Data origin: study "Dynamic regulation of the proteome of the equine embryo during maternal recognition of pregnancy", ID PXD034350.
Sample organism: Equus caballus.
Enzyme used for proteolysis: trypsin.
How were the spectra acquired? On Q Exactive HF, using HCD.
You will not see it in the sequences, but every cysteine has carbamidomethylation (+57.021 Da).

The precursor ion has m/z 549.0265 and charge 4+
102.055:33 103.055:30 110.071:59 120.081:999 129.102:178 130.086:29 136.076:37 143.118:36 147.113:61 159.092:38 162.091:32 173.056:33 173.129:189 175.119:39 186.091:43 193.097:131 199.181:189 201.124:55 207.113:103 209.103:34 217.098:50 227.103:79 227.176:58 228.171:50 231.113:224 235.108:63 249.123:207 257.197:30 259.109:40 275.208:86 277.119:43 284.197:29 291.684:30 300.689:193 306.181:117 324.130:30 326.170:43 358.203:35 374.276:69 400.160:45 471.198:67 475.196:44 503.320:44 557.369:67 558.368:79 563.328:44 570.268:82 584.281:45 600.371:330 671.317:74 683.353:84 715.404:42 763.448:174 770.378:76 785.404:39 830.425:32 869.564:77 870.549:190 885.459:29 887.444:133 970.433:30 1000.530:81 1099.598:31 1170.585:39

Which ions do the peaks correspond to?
[(147.113, "y1 +K"), (275.208, "y2 +K"), (374.276, "y3 +V"), (503.320, "y4 +E"), (600.371, "y5 +P"), (300.689, "y5(2+)"), (715.404, "y6 +D"), (358.203, "y6(2+)"), (830.425, "y7 +D"), (887.444, "y8 +G"), (1000.530, "y9 +L"), (1099.598, "y10 +V"), (785.404, "y14(2+)"), (885.459, "y16(2+) +SL"), (277.119, "b2 +EF"), (129.102, "y1-18"), (130.086, "y1-17"), (257.197, "y2-18"), (291.684, "y5-18(2+)"), (259.109, "b2-18"), (102.055, "a1"), (249.123, "a2"), (173.056, "internal-GD"), (173.129, "internal-SL-28"), (201.124, "internal-SL"), (207.113, "internal-FS-28"), (209.103, "internal-HA"), (217.098, "internal-FS-18"), (227.103, "internal-PE"), (228.171, "internal-VK"), (235.108, "internal-FS"), (284.197, "internal-AVL"), (324.130, "internal-DHA"), (326.170, "internal-PEV"), (400.160, "internal-FDH"), (471.198, "internal-FDHA"), (110.071, "H immonium"), (120.081, "F immonium")]

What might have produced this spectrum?
EFFSLFDHAVLGDDPEVKK 0.99